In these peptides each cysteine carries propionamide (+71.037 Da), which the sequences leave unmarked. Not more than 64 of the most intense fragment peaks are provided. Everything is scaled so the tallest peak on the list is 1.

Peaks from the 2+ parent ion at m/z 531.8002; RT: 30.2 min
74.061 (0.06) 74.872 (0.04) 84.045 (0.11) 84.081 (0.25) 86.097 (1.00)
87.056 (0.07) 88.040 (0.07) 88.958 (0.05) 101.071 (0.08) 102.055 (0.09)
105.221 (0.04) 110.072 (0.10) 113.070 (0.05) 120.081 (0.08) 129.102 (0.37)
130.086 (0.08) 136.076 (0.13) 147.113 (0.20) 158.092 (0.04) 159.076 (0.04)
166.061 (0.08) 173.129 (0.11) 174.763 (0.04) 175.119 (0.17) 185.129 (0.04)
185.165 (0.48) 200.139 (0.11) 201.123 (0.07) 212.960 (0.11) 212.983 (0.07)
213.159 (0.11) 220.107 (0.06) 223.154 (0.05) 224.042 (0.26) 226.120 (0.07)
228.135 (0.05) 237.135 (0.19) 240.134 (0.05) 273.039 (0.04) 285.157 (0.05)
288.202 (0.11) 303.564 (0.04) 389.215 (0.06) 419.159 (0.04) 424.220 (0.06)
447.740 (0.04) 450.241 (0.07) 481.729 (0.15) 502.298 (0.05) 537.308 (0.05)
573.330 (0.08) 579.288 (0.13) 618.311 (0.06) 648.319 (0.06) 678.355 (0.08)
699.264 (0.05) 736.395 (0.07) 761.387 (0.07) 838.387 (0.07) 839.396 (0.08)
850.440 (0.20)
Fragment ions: 84.081 [immonium K-NH3], 86.097 [immonium L/I], 87.056 [immonium N], 129.102 [y1-H2O], 130.086 [y1-NH3], 136.076 [immonium Y], 147.113 [y1], 185.165 [a2], 200.139 [y2-H2O], 201.123 [y2-NH3], 213.159 [b2], 285.157 [internal ING], 389.215 [y4], 502.298 [y5], 573.330 [y6], 736.395 [y7], 850.440 [y8]
What it could be:
1. VINYAINGAK [0.99]
Mods: none | Chemical formula: C48H79N13O14 | Theoretical neutral mass: 1061.5869 Da | Error: -1.0 ppm | Backbone bonds with an ion: 6 of 9 | Protein's organism: Bos taurus | Precursor neutral mass: 1061.586 Da

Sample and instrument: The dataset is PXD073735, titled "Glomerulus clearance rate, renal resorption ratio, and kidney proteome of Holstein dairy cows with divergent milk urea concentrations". The origin of the sample is Bos taurus. Experimental condition: strain: German Holstein; material: kidney cortex and medulla; medium: total mixed ration, 15% crude protein. For digestion, trypsin was used. The experiment used Q Exactive HF as its mass spectrometer.